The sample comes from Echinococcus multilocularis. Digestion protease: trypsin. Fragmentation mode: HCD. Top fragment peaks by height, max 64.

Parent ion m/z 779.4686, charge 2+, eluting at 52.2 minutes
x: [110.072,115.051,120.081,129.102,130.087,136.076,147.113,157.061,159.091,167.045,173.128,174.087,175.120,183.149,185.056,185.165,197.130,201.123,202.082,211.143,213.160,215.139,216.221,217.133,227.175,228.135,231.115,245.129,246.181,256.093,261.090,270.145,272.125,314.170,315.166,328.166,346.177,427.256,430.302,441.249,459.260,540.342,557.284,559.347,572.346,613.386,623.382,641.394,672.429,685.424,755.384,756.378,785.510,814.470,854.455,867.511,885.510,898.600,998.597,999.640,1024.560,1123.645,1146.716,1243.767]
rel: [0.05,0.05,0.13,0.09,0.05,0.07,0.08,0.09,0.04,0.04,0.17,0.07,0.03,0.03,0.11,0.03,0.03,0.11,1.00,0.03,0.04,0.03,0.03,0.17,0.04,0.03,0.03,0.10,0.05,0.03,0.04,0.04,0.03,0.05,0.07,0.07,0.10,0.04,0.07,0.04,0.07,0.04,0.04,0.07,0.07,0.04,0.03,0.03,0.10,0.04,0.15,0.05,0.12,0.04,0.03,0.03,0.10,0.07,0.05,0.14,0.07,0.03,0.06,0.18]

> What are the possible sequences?
SNLPFTLLLEALVK (0.99)

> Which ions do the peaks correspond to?
120.08 F immonium, 129.10 y1-H2O, 130.09 y1-NH3, 147.11 y1, 174.09 a2, 183.15 LP-CO internal, 185.06 b2-NH3, 185.17 LV-CO internal, 197.13 TL-H2O internal, 202.08 b2, 211.14 LP internal, 213.16 LV internal, 215.14 TL internal, 217.13 PF-CO internal, 227.18 LL internal, 228.14 NL internal, 245.13 PF internal, 246.18 y2, 314.17 LEA internal, 315.17 b3, 328.17 PFT-H2O internal, 346.18 PFT internal, 427.26 LLEA internal, 430.30 y4, 459.26 LPFT internal, 559.35 y5, 572.35 PFTLL internal, 613.39 y11-H2O^2, 672.43 y6, 685.42 PFTLLL internal, 785.51 y7, 898.60 y8, 999.64 y9, 1146.72 y10, 1243.77 y11

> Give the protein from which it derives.
Uncharacterized protein (EmuJ_001097550, A0A068YEM8), residues 1010 to 1023.